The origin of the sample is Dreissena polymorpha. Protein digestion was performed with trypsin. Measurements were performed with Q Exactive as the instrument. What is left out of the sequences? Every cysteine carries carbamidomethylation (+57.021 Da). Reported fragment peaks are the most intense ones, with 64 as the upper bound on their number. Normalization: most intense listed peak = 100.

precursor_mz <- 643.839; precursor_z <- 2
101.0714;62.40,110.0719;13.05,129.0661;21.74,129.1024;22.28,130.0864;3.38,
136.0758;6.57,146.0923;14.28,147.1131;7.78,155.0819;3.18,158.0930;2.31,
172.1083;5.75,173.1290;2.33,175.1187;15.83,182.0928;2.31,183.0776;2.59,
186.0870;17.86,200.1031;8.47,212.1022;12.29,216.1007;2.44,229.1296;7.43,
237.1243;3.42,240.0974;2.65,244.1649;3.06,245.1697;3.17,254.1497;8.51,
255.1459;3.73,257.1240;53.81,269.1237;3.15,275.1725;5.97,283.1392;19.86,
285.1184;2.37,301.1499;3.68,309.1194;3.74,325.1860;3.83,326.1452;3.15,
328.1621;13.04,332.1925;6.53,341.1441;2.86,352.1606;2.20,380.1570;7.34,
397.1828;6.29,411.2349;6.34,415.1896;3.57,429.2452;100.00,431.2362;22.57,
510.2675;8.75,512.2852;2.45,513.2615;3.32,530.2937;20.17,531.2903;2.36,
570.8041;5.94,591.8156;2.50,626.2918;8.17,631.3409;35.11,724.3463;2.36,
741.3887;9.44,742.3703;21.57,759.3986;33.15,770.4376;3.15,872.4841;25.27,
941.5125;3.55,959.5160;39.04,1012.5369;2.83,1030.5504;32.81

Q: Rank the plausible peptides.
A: AGQASIQTTPGGAK [confident]

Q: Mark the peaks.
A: y1 147.1131, y3 275.1725, y4 332.1925, y5 429.2452, y6 530.2937, y7 631.3409, y8 759.3986, y9 872.4841, y10 959.5160, y11 1030.5504, b2 129.0661, b3 257.1240, b4 328.1621, b5 415.1896, y1-H2O 129.1024, y1-NH3 130.0864, y6-H2O 512.2852, y6-NH3 513.2615, y8-H2O 741.3887, y8-NH3 742.3703, y10-H2O 941.5125, y11-H2O 1012.5369, y12-H2O++ 570.8041, b3-NH3 240.0974, b5-H2O 397.1828, b6-H2O 510.2675, a2 101.0714, a3 229.1296, internal-PG 155.0819, internal-GQ-CO 158.0930, internal-QA-CO 172.1083, internal-GQ 186.0870, internal-QA 200.1031, internal-PGG 212.1022, internal-PGGA 283.1392

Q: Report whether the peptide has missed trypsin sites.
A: Missed sites: 0.